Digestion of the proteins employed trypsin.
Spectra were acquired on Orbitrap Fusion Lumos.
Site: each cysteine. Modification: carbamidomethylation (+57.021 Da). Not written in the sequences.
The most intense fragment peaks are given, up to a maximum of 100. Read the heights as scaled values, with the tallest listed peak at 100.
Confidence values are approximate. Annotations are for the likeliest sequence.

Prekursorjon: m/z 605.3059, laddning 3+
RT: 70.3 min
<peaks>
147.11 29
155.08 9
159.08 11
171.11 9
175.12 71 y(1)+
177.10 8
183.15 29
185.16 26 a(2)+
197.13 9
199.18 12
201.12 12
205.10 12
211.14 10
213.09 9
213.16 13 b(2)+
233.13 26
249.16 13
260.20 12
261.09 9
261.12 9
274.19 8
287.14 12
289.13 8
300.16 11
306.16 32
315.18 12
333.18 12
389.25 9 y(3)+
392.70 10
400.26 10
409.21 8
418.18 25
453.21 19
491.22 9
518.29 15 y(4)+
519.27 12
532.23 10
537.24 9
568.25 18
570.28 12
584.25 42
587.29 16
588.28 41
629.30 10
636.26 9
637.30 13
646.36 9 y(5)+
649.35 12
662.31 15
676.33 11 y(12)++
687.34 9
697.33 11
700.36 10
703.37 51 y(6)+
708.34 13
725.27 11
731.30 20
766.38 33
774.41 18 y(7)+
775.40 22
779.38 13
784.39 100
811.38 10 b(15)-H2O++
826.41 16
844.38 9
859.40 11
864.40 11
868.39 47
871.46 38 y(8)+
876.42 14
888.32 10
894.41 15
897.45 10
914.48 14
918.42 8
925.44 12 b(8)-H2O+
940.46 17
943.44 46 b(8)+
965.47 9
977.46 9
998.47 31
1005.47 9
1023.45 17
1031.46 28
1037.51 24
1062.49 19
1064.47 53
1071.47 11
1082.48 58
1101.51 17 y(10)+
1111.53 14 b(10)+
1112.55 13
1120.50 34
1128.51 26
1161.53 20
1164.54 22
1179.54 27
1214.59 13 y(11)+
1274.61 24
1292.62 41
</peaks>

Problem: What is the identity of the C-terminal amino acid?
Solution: Residue: arginine (R).

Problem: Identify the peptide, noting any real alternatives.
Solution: {"VLYSHLDDPAGQEITR": 0.99}

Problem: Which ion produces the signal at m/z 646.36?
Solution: What appears at m/z 646.36 is y(5)+, namely the last 5 residues (QEITR), charge 1+.

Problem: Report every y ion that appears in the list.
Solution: y1, y3, y4, y5, y6, y7, y8, y10, y11 and y12.

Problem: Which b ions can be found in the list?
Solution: b2, b8 and b10.